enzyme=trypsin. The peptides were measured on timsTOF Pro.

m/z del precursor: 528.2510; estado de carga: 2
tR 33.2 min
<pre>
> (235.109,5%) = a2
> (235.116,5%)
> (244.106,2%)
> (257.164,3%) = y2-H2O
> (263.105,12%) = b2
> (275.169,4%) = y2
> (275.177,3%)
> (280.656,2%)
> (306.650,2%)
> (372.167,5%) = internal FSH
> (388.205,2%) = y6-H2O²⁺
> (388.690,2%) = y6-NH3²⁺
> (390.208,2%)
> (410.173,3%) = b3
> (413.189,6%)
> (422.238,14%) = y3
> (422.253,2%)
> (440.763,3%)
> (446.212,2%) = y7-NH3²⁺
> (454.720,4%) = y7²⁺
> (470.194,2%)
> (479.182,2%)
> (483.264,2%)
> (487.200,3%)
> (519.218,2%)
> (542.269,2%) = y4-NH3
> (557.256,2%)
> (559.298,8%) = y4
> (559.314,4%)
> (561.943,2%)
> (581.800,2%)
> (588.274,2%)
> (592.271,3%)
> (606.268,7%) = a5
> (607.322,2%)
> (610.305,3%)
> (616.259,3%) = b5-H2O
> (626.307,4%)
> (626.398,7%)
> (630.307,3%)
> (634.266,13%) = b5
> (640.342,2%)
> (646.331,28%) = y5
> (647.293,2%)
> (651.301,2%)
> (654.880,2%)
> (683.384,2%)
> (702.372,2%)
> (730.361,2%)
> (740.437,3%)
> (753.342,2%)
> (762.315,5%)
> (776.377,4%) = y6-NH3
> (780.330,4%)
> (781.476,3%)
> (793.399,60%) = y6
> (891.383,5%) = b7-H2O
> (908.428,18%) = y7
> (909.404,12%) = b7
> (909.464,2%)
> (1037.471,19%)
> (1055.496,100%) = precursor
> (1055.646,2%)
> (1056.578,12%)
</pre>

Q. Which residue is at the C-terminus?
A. Lysine, written K.

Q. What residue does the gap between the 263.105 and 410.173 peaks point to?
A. A difference of 147.068 is observed; it matches phenylalanine (F), residue mass 147.068.

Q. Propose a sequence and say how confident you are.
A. FDFSHFQK
Assignment confidence: 0.99

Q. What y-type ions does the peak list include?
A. y2, y3, y4, y5, y6 and y7.

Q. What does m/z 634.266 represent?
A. For m/z 634.266, the assignment is b5: the first 5 residues (FDFSH), charge 1+.

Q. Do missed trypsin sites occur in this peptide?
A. No.

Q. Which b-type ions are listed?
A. b2, b3, b5 and b7.